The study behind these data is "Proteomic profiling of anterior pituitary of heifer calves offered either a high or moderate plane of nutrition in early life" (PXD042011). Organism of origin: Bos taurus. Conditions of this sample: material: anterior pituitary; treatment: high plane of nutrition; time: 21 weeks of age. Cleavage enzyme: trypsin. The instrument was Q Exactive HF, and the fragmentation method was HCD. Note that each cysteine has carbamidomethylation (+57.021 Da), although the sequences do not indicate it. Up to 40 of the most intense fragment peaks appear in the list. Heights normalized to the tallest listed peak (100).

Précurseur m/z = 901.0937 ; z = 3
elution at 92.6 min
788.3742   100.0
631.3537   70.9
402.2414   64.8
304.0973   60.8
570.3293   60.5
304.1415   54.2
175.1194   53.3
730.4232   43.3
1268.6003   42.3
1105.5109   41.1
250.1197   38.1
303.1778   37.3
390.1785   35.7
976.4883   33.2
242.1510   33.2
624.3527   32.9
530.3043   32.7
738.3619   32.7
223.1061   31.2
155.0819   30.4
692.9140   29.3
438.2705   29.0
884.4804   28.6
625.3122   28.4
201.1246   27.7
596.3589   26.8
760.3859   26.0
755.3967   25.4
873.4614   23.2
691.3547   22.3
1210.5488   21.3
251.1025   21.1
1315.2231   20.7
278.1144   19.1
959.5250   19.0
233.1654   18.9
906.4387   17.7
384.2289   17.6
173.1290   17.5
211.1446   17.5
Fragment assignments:
175.1194: y1
303.1778: y2
402.2414: y3
530.3043: y4
631.3537: y5
730.4232: y6
976.4883: y8
1268.6003: y10
390.1785: b3
Likeliest peptide: FNQVSSQQMAIQAYEDMVTQVQR
Certainty: 0.90
Other contenders: none
PTMs: none; Mass error: -1.6 ppm; Bonds covered: 9 of 22; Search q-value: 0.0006; Protein match: Ferroptosis suppressor protein 1 (AIFM2, A5PJM4); Position in protein: 119-141; Observed mass: 2700.259 Da; Residues whose order the peaks leave open: F1-Q3, V4-A13, Y14-E15, D16-M17